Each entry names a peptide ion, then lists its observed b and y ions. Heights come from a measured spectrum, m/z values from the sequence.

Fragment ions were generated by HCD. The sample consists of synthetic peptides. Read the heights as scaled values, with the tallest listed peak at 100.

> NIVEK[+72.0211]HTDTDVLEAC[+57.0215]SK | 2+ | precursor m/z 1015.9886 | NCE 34
228.13 / 100% [b2]
327.20 / 81% [b3]
234.14 / 43% [y2]
456.25 / 42% [b4]
1225.57 / 40% [b10]
147.11 / 32% [y1]
1324.64 / 25% [b11]
793.42 / 19% [b6]
894.47 / 19% [b7]
613.29 / 17% [b10^2]
1009.49 / 16% [b8]

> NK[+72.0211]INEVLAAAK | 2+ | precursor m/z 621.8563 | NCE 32
315.17 / 100% [b2]
928.55 / 67% [y9]
147.11 / 57% [y1]
815.46 / 46% [y8]
428.25 / 37% [b3]
701.42 / 27% [y7]
473.31 / 24% [y5]
218.15 / 23% [y2]
360.22 / 21% [y4]
289.19 / 18% [y3]
1025.56 / 7% [b9]
442.25 / 6% [b7^2]
542.29 / 4% [b4]
548.80 / 3% [b10^2]
572.38 / 3% [y6]
1096.60 / 2% [b10]
954.53 / 1% [b8]
564.83 / 1% [y10^2]

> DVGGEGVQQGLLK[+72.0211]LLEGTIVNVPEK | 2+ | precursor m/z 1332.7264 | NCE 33
373.21 / 100% [y3]
147.11 / 22% [y1]
1198.67 / 20% [y11]
1259.67 / 19% [b24^2]
1311.75 / 18% [y12]
1085.58 / 17% [y10]
685.39 / 16% [y6]
472.28 / 15% [y4]
586.32 / 14% [y5]
614.28 / 12% [b7]
515.21 / 12% [b6]
272.12 / 11% [b3]
956.54 / 10% [y9]
276.16 / 10% [y2]
1511.87 / 9% [y13]
1624.95 / 9% [y14]
870.40 / 6% [b9]
1040.50 / 6% [b11]
798.47 / 6% [y7]
215.10 / 5% [b2]

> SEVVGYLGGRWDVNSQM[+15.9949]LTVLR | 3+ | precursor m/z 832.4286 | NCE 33
930.99 / 100% [y16^2]
874.45 / 61% [y15^2]
175.12 / 38% [y1]
1012.52 / 34% [y17^2]
472.24 / 32% [b5]
288.20 / 8% [y2]
217.08 / 5% [b2]